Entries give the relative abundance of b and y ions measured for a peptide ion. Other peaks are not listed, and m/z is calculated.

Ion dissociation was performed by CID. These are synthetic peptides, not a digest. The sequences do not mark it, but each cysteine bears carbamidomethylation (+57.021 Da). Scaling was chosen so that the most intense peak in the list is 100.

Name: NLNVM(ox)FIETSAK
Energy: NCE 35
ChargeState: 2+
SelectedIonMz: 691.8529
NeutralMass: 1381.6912
peaks:
- [228.134, 17, "b2"]
- [305.182, 5, "y3"]
- [324.682, 5, "y6 2+"]
- [342.177, 11, "b3"]
- [406.230, 14, "y4"]
- [441.246, 19, "b4"]
- [471.734, 1, "y8 2+"]
- [521.268, 2, "y9 2+"]
- [535.272, 27, "y5"]
- [578.289, 26, "y10 2+"]
- [588.281, 11, "b5"]
- [634.831, 18, "y11 2+"]
- [648.356, 15, "y6"]
- [735.349, 5, "b6"]
- [795.425, 30, "y7"]
- [848.433, 14, "b7"]
- [942.460, 72, "y8"]
- [977.476, 10, "b8"]
- [1041.529, 49, "y9"]
- [1078.524, 5, "b9"]
- [1155.571, 100, "y10"]
- [1165.556, 2, "b10"]
- [1236.593, 3, "b11"]

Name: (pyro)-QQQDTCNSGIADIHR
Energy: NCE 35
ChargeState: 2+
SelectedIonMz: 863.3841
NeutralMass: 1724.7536
peaks:
- [312.178, 19, "y2"]
- [368.156, 13, "b3"]
- [391.219, 2, "y7 2+"]
- [425.262, 63, "y3"]
- [434.735, 5, "y8 2+"]
- [483.183, 14, "b4"]
- [540.289, 57, "y4"]
- [571.772, 9, "y10 2+"]
- [584.231, 56, "b5"]
- [611.326, 100, "y5"]
- [622.296, 63, "y11 2+"]
- [679.810, 17, "y12 2+"]
- [724.410, 19, "y6"]
- [743.839, 4, "y13 2+"]
- [744.262, 8, "b6"]
- [776.328, 4, "b14 2+"]
- [781.432, 68, "y7"]
- [807.868, 6, "y14 2+"]
- [868.464, 16, "y8"]
- [945.337, 32, "b8"]
- [982.506, 39, "y9"]
- [1002.358, 8, "b9"]
- [1115.442, 15, "b10"]
- [1142.537, 43, "y10"]
- [1186.479, 5, "b11"]
- [1243.585, 24, "y11"]
- [1301.506, 3, "b12"]
- [1358.612, 6, "y12"]
- [1414.590, 1, "b13"]
- [1551.649, 35, "b14"]

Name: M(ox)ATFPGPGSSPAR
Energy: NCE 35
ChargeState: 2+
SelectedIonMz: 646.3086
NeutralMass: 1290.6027
peaks:
- [219.080, 7, "b2"]
- [320.127, 8, "b3"]
- [343.209, 4, "y3"]
- [413.214, 8, "y9 2+"]
- [430.241, 5, "y4"]
- [467.196, 10, "b4"]
- [486.749, 8, "y10 2+"]
- [517.273, 2, "y5"]
- [537.272, 2, "y11 2+"]
- [564.249, 2, "b5"]
- [574.294, 1, "y6"]
- [621.270, 3, "b6"]
- [671.347, 6, "y7"]
- [728.369, 5, "y8"]
- [825.421, 100, "y9"]
- [862.376, 3, "b9"]
- [949.408, 3, "b10"]
- [972.490, 21, "y10"]
- [1073.537, 7, "y11"]
- [1144.575, 1, "y12"]

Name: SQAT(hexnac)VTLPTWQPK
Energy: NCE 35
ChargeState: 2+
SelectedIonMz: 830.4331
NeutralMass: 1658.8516
peaks:
- [244.166, 4, "y2"]
- [287.135, 3, "b3"]
- [372.224, 7, "y3"]
- [558.303, 2, "y4"]
- [659.351, 2, "y5"]
- [756.404, 100, "y6"]
- [786.917, 2, "y12 2+"]
- [791.378, 2, "b6"]
- [869.488, 24, "y7"]
- [970.536, 56, "y8"]
- [1069.604, 11, "y9"]
- [1373.731, 1, "y10"]
- [1416.701, 1, "b11"]
- [1444.768, 1, "y11"]

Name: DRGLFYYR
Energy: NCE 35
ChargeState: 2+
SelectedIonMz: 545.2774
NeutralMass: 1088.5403
peaks:
- [175.119, 2, "y1"]
- [272.135, 2, "b2"]
- [338.182, 1, "y2"]
- [487.764, 100, "y7 2+"]
- [501.246, 2, "y3"]
- [589.309, 2, "b5"]
- [648.314, 4, "y4"]
- [752.373, 4, "b6"]
- [818.420, 8, "y6"]
- [915.436, 5, "b7"]

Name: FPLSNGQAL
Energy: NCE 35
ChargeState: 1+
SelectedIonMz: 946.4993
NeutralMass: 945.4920
peaks:
- [331.198, 4, "y3"]
- [358.213, 9, "b3"]
- [388.219, 3, "y4"]
- [445.245, 12, "b4"]
- [502.262, 5, "y5"]
- [559.287, 22, "b5"]
- [589.294, 31, "y6"]
- [616.309, 19, "b6"]
- [702.378, 14, "y7"]
- [744.367, 58, "b7"]
- [799.431, 31, "y8"]
- [815.405, 100, "b8"]

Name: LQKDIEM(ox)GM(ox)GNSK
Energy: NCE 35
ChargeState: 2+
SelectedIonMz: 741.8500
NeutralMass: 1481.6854
peaks:
- [242.150, 17, "b2"]
- [370.245, 11, "b3"]
- [405.209, 11, "y4"]
- [485.272, 28, "b4"]
- [598.356, 33, "b5"]
- [609.266, 28, "y6"]
- [621.279, 100, "y11 2+"]
- [668.797, 11, "b12 2+"]
- [685.308, 6, "y12 2+"]
- [727.398, 33, "b6"]
- [756.302, 33, "y7"]
- [874.434, 11, "b7"]
- [885.344, 44, "y8"]
- [998.428, 39, "y9"]
- [1078.491, 11, "b9"]
- [1113.455, 67, "y10"]
- [1241.550, 33, "y11"]
- [1249.555, 11, "b11"]

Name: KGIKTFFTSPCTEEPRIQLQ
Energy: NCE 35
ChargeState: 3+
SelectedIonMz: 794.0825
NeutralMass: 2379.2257
peaks:
- [260.160, 6, "y2"]
- [299.208, 1, "b3"]
- [329.206, 1, "y5 2+"]
- [377.732, 1, "y6 2+"]
- [388.219, 2, "y3"]
- [427.303, 3, "b4"]
- [442.253, 1, "y7 2+"]
- [501.303, 2, "y4"]
- [505.787, 2, "b9 2+"]
- [506.775, 2, "y8 2+"]
- [528.350, 1, "b5"]
- [554.313, 3, "b10 2+"]
- [557.299, 2, "y9 2+"]
- [634.329, 11, "b11 2+"]
- [637.314, 2, "y10 2+"]
- [657.404, 3, "y5"]
- [675.419, 5, "b6"]
- [684.853, 11, "b12 2+"]
- [685.840, 93, "y11 2+"]
- [729.356, 6, "y12 2+"]
- [749.374, 26, "b13 2+"]
- [754.457, 77, "y6"]
- [779.880, 4, "y13 2+"]
- [813.895, 74, "b14 2+"]
- [822.487, 5, "b7"]
- [853.414, 3, "y14 2+"]
- [862.422, 3, "b15 2+"]
- [883.500, 23, "y7"]
- [923.535, 9, "b8"]
- [940.472, 8, "b16 2+"]
- [977.472, 2, "y16 2+"]
- [997.014, 5, "b17 2+"]
- [1010.567, 42, "b9"]
- [1012.542, 26, "y8"]
- [1041.520, 2, "y17 2+"]
- [1061.043, 72, "b18 2+"]
- [1113.590, 13, "y9"]
- [1117.586, 100, "b19 2+"]
- [1126.573, 16, "y19 2+"]
- [1267.650, 1, "b11"]
- [1273.620, 3, "y10"]
- [1370.673, 7, "y11"]